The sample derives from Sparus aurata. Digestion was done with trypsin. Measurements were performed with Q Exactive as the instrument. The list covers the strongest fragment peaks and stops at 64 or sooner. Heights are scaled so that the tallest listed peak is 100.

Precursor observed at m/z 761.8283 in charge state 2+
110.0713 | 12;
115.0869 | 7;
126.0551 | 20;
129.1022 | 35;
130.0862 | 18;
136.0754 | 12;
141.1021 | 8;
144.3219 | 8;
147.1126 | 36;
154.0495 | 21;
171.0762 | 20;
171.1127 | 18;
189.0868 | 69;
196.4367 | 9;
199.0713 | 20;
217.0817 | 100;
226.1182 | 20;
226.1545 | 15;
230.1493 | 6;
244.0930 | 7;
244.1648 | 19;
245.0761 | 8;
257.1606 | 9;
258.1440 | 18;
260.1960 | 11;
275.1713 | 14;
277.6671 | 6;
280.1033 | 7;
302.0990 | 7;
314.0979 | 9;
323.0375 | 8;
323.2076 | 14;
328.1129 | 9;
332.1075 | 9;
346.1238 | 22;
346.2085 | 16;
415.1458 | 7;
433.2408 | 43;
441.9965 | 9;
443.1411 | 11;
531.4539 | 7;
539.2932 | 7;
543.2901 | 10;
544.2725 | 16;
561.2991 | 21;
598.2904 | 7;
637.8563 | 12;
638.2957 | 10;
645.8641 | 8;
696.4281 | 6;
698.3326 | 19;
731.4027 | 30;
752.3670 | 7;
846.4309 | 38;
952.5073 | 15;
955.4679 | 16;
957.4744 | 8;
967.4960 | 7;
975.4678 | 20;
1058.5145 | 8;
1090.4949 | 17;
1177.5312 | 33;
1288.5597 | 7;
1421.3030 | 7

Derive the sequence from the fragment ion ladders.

Precursor neutral mass is 1521.642 Da (m/z 761.8283, charge state 2+).

The y ladder begins at 19.018 (water plus a proton) and is read from the C-terminus:
y1 147.1126: +128.0948 = K
y2 275.1713: +128.0587 = Q
y3 346.2085: +71.0372 = A
y4 433.2408: +87.0323 = S
y5 561.2991: +128.0583 = Q
y7 731.4027: +170.1036 = a gap that could be A + V, or G + L/I
y8 846.4309: +115.0282 = D
y9 975.4678: +129.0369 = E
y10 1090.4949: +115.0271 = D
y11 1177.5312: +87.0363 = S
From the final y ion to the full peptide (MH+): 345.12 = a stretch that the mass alone does not identify

b series (read from the N-terminus; start 1.007, a proton):
b2 217.0817: +216.0744 = a gap that could be D + T, or E + S
b3 346.1238: +129.0421 = E

Together the steps give [216.0744 Da]ESDED[170.1036 Da]QSAQK, with each open stretch written as its mass.

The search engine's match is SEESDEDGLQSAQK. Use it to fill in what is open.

216.0744 = SE (calculated 216.075)
170.1036 = GL (calculated 170.106)
The peptide's calculated mass is 1521.643 Da.

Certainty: 99%
Peak assignments:
y1: 147.1126
y2: 275.1713
y3: 346.2085
y4: 433.2408
y5: 561.2991
y7: 731.4027
y8: 846.4309
y9: 975.4678
y10: 1090.4949
y11: 1177.5312
b2: 217.0817
b3: 346.1238
y1-H2O: 129.1022
y1-NH3: 130.0862
y2-H2O: 257.1606
y2-NH3: 258.1440
y5-H2O: 543.2901
y5-NH3: 544.2725
y12-H2O: 1288.5597
b2-H2O: 199.0713
b3-H2O: 328.1129
b4-H2O: 415.1458
a2: 189.0868
internal GL: 171.1127
internal DE: 245.0761
internal EDG: 302.0990
internal ESD-H2O: 314.0979
internal ESD: 332.1075